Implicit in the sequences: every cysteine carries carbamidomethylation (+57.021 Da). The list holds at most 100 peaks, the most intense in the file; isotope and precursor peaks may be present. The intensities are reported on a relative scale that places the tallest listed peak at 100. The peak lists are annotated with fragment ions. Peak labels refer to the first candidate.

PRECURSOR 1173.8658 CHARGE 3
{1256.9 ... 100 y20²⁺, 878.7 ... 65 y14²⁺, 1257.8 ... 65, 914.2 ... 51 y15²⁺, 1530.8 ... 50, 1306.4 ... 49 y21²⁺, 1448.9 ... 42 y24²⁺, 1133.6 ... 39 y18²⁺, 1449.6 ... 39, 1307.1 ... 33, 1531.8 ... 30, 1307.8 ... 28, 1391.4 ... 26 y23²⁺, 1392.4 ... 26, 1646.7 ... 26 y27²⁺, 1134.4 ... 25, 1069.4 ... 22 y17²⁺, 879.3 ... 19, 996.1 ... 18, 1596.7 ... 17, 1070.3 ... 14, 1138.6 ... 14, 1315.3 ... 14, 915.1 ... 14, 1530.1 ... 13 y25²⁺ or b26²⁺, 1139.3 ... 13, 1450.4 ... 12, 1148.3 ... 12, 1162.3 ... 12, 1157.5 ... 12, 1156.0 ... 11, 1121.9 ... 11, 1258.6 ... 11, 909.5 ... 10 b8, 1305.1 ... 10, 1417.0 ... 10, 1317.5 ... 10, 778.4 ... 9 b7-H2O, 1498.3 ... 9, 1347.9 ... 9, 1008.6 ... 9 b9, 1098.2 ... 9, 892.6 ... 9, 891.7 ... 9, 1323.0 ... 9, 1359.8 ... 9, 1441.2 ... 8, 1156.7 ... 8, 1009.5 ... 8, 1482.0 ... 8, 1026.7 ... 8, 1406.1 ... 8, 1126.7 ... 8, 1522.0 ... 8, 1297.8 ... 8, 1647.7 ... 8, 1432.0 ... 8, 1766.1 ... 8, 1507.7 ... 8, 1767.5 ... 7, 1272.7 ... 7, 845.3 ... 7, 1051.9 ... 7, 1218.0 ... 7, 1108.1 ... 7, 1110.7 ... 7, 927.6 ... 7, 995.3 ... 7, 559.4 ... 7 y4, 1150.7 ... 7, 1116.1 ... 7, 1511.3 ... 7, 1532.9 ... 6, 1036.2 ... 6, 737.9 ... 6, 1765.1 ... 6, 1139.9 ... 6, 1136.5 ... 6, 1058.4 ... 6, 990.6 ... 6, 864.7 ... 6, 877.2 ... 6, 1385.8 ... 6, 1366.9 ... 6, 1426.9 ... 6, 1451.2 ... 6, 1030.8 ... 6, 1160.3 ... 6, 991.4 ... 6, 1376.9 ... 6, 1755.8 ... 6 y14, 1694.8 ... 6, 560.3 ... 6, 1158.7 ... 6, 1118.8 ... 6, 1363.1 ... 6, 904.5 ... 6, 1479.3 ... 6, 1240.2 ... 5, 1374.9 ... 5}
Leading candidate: EVTMYDGLVFVEFYAPWCGHCQSLAPEWK (0.99)
Modifications: only the fixed ones
Calculated mass: 3518.5774 Da
Precursor mass error: -0.5 ppm
Backbone bonds with an ion: 10 of 28
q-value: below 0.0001
Measured neutral mass: 3518.576 Da

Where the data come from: Origin (species): Magallana gigas. Recorded for this sample: material: gill mitochondria; extract: phosphoprotein-enriched mitochondrial proteins. Digestion enzyme: trypsin. MS2 resolution: low (0.5 m/z tolerance).